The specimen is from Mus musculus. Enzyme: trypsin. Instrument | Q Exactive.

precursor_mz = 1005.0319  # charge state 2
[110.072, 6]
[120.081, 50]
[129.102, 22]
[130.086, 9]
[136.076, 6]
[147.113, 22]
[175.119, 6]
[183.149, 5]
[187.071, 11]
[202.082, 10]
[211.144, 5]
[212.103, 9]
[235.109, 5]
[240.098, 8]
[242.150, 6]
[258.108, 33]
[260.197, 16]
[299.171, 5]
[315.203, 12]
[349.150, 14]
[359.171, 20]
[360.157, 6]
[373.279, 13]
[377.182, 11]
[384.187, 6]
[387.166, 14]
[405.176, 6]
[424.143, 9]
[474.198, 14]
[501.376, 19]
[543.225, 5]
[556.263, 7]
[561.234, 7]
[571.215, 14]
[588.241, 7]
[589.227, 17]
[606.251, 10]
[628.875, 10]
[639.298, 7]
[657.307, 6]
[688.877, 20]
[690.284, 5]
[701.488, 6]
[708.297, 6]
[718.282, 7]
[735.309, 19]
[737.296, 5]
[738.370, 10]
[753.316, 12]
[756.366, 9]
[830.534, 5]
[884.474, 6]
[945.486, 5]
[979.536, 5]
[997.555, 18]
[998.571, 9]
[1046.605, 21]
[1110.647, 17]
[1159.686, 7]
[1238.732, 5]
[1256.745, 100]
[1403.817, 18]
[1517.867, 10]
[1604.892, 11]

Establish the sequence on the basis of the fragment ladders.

For the precursor at m/z 1005.0319 in charge state 2+, the neutral mass is 2008.049 Da.

y ladder from the C-terminus, baseline water + proton = 19.018:
y1 147.113: +128.095 = K
y2 260.197: +113.084 = L/I
y3 373.279: +113.082 = L/I
y4 501.376: +128.097 = K
y6 701.488: +200.112 = maybe L/I + S, or T + V; order not shown
y7 830.534: +129.046 = E
y9 1046.605: +216.071 = maybe D + T, or E + S; order not shown
y10 1159.686: +113.081 = L/I
y11 1256.745: +97.059 = P
y12 1403.817: +147.072 = F
y13 1517.867: +114.050 = N
y14 1604.892: +87.025 = S
From the final y ion to the full peptide (MH+): 404.16 = a stretch of undetermined residues

Stepping through the b ions from the N-terminus, beginning from a proton (1.007):
b ion 187.071: +186.064 = maybe W, or A + D, or E + G; order not shown
b ion 258.108: +71.037 = A
b ion 405.176: +147.068 = F
b ion 606.251: +201.075 = maybe N + S; order not shown
b ion 753.316: +147.065 = F

Putting the steps together: [186.064]AFSNFPL[216.071]E[200.112]KLLK. This is not a full sequence. Any L could be I.

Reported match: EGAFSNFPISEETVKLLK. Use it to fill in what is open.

186.064: EG, 186.064 by calculation
216.071: SE, 216.075 by calculation
200.112: TV, 200.116 by calculation
Peptide mass: 2008.052 Da (calculated).

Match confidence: 99%
Annotated peaks: [(147.113, "y1"), (260.197, "y2"), (373.279, "y3"), (501.376, "y4"), (701.488, "y6"), (830.534, "y7"), (1046.605, "y9"), (1159.686, "y10"), (1256.745, "y11"), (628.875, "y11^2"), (1403.817, "y12"), (1517.867, "y13"), (1604.892, "y14"), (187.071, "b2"), (258.108, "b3"), (405.176, "b4"), (606.251, "b6"), (753.316, "b7"), (129.102, "y1-H2O"), (130.086, "y1-NH3"), (1238.732, "y11-H2O"), (240.098, "b3-H2O"), (387.166, "b4-H2O"), (474.198, "b5-H2O"), (588.241, "b6-H2O"), (589.227, "b6-NH3"), (735.309, "b7-H2O"), (377.182, "a4"), (183.149, "internal PI-CO"), (202.082, "internal SN"), (211.144, "internal PI"), (235.109, "internal FS"), (349.150, "internal FSN"), (359.171, "internal NFP"), (556.263, "internal PISEE"), (657.307, "internal PISEET"), (120.081, "F immonium")]